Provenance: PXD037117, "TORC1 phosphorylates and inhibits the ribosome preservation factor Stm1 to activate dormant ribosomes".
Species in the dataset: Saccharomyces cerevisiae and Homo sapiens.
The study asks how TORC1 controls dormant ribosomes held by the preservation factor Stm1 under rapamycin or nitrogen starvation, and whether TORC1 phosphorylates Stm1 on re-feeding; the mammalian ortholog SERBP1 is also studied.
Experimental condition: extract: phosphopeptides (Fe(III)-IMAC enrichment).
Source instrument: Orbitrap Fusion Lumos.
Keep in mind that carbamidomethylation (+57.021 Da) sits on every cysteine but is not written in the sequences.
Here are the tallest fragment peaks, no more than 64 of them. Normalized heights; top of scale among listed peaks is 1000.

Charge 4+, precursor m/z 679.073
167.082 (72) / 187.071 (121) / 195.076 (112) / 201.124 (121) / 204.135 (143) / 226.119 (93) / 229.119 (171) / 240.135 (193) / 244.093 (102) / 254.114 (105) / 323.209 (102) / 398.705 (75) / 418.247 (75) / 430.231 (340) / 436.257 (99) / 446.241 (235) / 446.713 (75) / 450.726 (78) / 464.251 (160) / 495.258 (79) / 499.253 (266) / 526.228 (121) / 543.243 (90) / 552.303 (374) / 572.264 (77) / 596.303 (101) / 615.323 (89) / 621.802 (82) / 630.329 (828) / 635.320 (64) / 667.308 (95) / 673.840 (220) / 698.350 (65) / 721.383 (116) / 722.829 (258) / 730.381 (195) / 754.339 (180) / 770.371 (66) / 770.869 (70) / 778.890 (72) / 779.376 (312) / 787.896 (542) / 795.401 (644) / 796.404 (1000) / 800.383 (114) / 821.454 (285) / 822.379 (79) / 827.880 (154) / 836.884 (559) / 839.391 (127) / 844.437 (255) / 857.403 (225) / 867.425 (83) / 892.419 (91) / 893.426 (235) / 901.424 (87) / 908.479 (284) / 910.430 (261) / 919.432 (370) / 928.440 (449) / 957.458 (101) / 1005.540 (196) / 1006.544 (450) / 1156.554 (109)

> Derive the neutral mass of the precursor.
By the relation M = (m/z − 1.00728) × 4, M is 2712.263 Da.

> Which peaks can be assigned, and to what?
187.071 [int. GE], 201.124 [int. LS], 204.135 [y2], 229.119 [int. LD], 240.135 [b2-H2O], 244.093 [int. GEG], 323.209 [int. PPK], 430.231 [y4], 495.258 [b5-H2O], 499.253 [y5-H3PO4], 543.243 [int. PTTGEG], 572.264 [y10 2+], 596.303 [b6-H2O], 621.802 [y11 2+], 630.329 [y12-H3PO4 2+], 635.320 [b13 2+], 673.840 [y13-H3PO4 2+], 722.829 [y13 2+], 730.381 [y14-H3PO4 2+], 770.371 [y14-H2O 2+], 770.869 [y14-H2O 2+ iso1], 779.376 [y14 2+], 787.896 [y15-H3PO4 2+], 800.383 [b8], 821.454 [y8-H3PO4], 822.379 [y7], 827.880 [y15-H2O 2+], 836.884 [y15 2+], 839.391 [b9-H2O], 844.437 [y16-H3PO4 2+], 857.403 [b9], 893.426 [y16 2+], 901.424 [y8-H2O], 908.479 [y9-H3PO4], 910.430 [b10-H2O], 919.432 [y8], 928.440 [b10], 957.458 [y18 2+], 1156.554 [b12]

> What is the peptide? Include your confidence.
- EKGPTTGEGALDLSDVHSPPKS(ph)PEGK - firm

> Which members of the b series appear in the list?
b8, b9, b10, b12 and b13.